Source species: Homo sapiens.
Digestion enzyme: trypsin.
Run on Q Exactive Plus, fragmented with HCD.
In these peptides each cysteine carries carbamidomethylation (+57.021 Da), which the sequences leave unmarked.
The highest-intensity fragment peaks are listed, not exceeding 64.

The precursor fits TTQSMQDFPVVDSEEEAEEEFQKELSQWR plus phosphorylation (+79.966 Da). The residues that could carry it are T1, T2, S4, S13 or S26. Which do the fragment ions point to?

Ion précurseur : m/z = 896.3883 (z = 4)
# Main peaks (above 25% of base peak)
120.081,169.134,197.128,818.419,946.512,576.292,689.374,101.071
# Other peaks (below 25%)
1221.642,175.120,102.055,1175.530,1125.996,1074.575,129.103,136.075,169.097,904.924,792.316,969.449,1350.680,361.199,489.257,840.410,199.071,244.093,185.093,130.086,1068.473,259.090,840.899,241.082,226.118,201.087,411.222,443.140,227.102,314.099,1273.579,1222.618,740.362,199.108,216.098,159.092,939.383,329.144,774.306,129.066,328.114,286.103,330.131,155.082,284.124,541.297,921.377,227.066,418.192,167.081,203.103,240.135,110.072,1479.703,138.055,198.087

What is seen for b4 at 418.192, b7 at 792.316 and b8 at 939.383 fits S13 and does not fit S4. The signal assigned to b4 at 418.192, b7 at 792.316 and b8 at 939.383 is compatible with S13 and not with T2. The site that agrees with b4 at 418.192, b7 at 792.316 and b8 at 939.383 is S13 and not T1. The position is S13, as in TTQSMQDFPVVDS[Phospho]EEEAEEEFQKELSQWR.

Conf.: confident, 99%
Peak labels:
mz,ion
120.081,F immonium
169.134,internal-PV-CO
197.128,internal-PV
818.419,y6
946.512,y7
576.292,y4
689.374,y5
101.071,Q immonium
1221.642,y9
175.120,y1
102.055,E immonium
1175.530,y19-H3PO4++
1125.996,y18-H3PO4++
1074.575,y8
904.924,y14++
792.316,b7
969.449,y15++
1350.680,y10
361.199,y2
489.257,y3
840.410,y13++
244.093,internal-QD
185.093,b2-H2O
1068.473,y17-H3PO4++
201.087,internal-EA
411.222,internal-PVVD
1273.579,y21-H3PO4++
740.362,y11++
216.098,internal-QS
159.092,W immonium
939.383,b8
774.306,b7-H2O
330.131,internal-EEA
921.377,b8-H2O
418.192,b4
203.103,b2
1479.703,y11
198.087,internal-QS-H2O